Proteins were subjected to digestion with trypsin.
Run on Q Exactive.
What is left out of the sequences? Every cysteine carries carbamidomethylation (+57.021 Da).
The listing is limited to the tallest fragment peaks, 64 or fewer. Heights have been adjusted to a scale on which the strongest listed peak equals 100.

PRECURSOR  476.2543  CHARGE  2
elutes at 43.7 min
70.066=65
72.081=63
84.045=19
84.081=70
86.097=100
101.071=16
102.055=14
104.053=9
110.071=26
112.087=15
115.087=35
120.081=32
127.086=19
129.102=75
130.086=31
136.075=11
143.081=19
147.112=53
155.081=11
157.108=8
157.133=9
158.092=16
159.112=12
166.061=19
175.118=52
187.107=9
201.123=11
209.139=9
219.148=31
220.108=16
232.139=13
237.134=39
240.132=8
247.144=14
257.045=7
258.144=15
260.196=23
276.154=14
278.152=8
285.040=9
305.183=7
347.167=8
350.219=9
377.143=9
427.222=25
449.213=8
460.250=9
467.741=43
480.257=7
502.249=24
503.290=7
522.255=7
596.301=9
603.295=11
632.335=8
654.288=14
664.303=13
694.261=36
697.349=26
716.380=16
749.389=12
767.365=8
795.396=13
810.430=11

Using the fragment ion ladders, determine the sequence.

Precursor: m/z 476.2543; charge: 2+; neutral mass: 950.494 Da.

The y series is read from the C-terminus and starts from water plus a proton (19.018):
y1 175.118: +156.100 = R
y ion 503.290: +328.172 = an unread stretch
y ion 632.335: +129.045 = E
y ion 795.396: +163.061 = Y
Last y ion to whole peptide (MH+): 156.11 = R

b ions in order from the N-terminus, measured from a proton (1.007):
b ion 449.213: +448.206 = an unread stretch
b ion 664.303: +215.090 = a gap that fits N + T, or Q + S (order open)
How far from the last b ion to MH+ minus water? 269.19 = a gap that fits L/I + R (order open)

Given the precursor mass, the b ion at 664.303 and the y ion at 175.118 break bonds that are 113.09 apart: L/I

That gives RYE(215.090 Da)LR; these steps do not settle the rest. Leu and Ile weigh the same, so both are written L.

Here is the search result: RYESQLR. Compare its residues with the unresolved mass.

215.090: SQ, 215.091 by calculation
Whole peptide: calculated 950.493 Da, measured 950.494.

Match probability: 0.99
Peak assignments:
175.118,y1
503.290,y4
632.335,y5
795.396,y6
449.213,b3
664.303,b5
157.108,y1-H2O
158.092,y1-NH3
467.741,parent-NH3(2+)
84.045,immonium E-H2O
86.097,immonium L/I
101.071,immonium Q
102.055,immonium E
112.087,immonium R-NH3
136.075,immonium Y
Looks chimeric with: VHLTPEEK, 2+, precursor 476.76. Ions: y1 147.112, b2 237.134, y2 276.154, b3 350.219, y4 502.249, y5 603.295, y6 716.380